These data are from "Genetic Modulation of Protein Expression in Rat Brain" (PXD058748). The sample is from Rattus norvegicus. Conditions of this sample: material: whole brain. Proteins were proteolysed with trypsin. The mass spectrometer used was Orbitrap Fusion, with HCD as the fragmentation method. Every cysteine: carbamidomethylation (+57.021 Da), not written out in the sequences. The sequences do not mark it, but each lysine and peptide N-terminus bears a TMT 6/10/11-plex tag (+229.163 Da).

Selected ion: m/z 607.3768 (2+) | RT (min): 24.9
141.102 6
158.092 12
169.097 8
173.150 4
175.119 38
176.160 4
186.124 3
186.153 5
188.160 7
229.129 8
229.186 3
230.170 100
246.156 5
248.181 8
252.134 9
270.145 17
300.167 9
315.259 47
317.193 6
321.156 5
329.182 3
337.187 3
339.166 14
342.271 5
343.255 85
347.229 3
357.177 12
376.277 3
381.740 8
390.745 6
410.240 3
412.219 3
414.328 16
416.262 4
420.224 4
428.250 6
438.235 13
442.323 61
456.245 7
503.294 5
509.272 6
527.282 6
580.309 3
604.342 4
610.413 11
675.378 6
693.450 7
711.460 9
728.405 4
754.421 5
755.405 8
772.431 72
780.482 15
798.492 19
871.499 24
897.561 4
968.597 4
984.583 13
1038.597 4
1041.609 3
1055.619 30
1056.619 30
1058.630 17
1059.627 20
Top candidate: LVPATSVAAR [99%]
Modifications: only the fixed ones | Chemical formula: C51[13C]4H97N14[15N]O15 | Calculated monoisotopic mass: 1212.7393 Da | Mass error: -0.2 ppm | Cleavages seen: 9 of 9 | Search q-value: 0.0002 | Protein's organism: Rattus norvegicus | Observed mass: 1212.739 Da | Residues the ladder does not order: none
Ion assignments:
175.119  y1 +R
246.156  y2 +A
317.193  y3 +A
416.262  y4 +V
503.294  y5 +S
604.342  y6 +T
675.378  y7 +A
772.431  y8 +P
871.499  y9 +V
343.255  b1 +L
442.323  b2 +V
610.413  b4 +PA
711.460  b5 +T
798.492  b6 +S
897.561  b7 +V
968.597  b8 +A
158.092  y1-NH3
229.129  y2-NH3
300.167  y3-NH3
754.421  y8-H2O
755.405  y8-NH3
693.450  b5-H2O
780.482  b6-H2O
315.259  a1
414.328  a2
141.102  internal-PA-CO
169.097  internal-PA
252.134  internal-PAT-H2O
270.145  internal-PAT
329.182  internal-SVAA
357.177  internal-PATS
456.245  internal-PATSV
527.282  internal-PATSVA
230.170  intact tag